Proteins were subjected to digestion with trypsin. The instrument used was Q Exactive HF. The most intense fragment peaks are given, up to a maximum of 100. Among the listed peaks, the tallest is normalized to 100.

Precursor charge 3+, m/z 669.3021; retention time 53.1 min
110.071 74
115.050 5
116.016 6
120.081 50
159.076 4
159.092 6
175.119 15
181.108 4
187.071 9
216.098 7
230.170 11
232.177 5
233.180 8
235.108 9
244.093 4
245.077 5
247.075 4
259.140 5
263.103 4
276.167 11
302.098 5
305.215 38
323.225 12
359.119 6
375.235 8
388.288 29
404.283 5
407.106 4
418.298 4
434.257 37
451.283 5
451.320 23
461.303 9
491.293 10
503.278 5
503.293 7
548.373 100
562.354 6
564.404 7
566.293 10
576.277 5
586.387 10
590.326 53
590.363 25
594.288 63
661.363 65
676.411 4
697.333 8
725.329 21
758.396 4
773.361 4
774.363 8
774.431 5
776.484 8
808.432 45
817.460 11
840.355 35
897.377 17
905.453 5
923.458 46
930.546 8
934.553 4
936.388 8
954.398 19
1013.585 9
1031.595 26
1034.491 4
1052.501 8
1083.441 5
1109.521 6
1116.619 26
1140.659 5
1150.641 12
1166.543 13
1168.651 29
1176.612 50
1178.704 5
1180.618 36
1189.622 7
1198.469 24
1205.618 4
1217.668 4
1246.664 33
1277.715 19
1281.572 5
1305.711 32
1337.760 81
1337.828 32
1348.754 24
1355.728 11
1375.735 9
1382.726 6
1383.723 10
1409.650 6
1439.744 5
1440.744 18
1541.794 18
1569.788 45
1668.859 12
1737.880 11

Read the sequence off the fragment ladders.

Precursor (3+) at m/z 669.3021: neutral mass 2004.884 Da.

y series, read from the C-terminus, starting from water plus a proton (19.018):
y1 175.119: +156.101 = R
y2 276.167: +101.048 = T
y3 375.235: +99.068 = V
y4 503.293: +128.058 = Q
y5 590.326: +87.033 = S
y6 661.363: +71.037 = A
y7 808.432: +147.069 = F
y8 923.458: +115.026 = D
y9 1052.501: +129.043 = E
y10 1109.521: +57.020 = G
y11 1166.543: +57.022 = G
y12 1281.572: +115.029 = a gap consistent with D
From the end of the y ladder to the whole peptide (MH+): 724.32 = a gap (residues unknown)

The b ions, taken from the N-terminus, build up from a proton (1.007):
b1 434.257: +433.250 = E with the terminal +304.21
b2 594.288: +160.031 = C(+57.02)
b3 725.329: +131.041 = M
b4 840.355: +115.026 = a gap consistent with D
b5 897.377: +57.022 = G
b6 954.398: +57.021 = G
b7 1083.441: +129.043 = E
b8 1198.469: +115.028 = D

Sequence with mass gaps: (tmtpro)-EC(cam)M[gap 115.026]GGEDFASQVTR.

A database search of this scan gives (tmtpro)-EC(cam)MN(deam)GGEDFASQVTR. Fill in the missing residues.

115.026 Da is N(deam), whose residues add up to 115.027.
Its calculated mass is 2004.884 Da, and the precursor gives 2004.884.

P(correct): 99%
Peak assignments: 661.363 y6; 594.288 b2; 590.326 y5; 120.081 immonium F; 923.458 y8; 808.432 y7; 305.215 tag ion; 434.257 b1; 840.355 b4; 1198.469 b8; 725.329 b3; 954.398 b6; 897.377 b5; 175.119 y1; 1166.543 y11; 276.167 y2; 566.293 a2; 1052.501 y9; 375.235 y3; 936.388 b6-H2O; 697.333 a3; 503.293 y4; 359.119 internal N(deam)GGE; 1109.521 y10; 1083.441 b7; 259.140 y2-NH3; 1281.572 y12; 576.277 b2-H2O; 905.453 y8-H2O; 302.098 internal GED; 244.093 internal GGE; 407.106 internal C(cam)MN(deam); 1034.491 y9-H2O